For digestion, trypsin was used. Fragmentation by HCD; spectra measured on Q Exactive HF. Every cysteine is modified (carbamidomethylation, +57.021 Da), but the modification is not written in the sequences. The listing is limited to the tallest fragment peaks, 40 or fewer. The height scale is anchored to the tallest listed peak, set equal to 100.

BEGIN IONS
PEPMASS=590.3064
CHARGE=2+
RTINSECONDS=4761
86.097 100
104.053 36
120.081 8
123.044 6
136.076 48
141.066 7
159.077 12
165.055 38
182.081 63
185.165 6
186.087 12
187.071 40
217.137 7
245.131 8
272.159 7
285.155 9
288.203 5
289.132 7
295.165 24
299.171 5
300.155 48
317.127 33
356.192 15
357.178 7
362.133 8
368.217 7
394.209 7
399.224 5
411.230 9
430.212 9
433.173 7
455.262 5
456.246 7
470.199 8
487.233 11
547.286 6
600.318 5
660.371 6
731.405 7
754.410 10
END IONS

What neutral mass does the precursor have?
Taking the proton mass 1.00728 off the m/z and then multiplying by 2 gives 1178.598 Da.

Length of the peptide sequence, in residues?
Number of residues: 11.

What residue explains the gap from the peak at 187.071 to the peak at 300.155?
Subtraction gives 113.084, which matches the residue mass of leucine or isoleucine (L/I) (113.084).

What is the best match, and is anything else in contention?
GELVGINAMLY
Assignment confidence: 99%

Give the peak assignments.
[(86.097, "immonium L/I"), (104.053, "immonium M"), (136.076, "immonium Y"), (159.077, "a(2)"), (182.081, "y(1)"), (186.087, "int NA"), (187.071, "b(2)"), (217.137, "int ML-28"), (245.131, "int ML"), (272.159, "a(3)"), (285.155, "int GIN"), (295.165, "y(2)"), (299.171, "int INA"), (300.155, "b(3)"), (317.127, "int NAM"), (356.192, "int GINA"), (399.224, "b(4)"), (430.212, "int INAM"), (456.246, "b(5)"), (754.410, "b(8)")]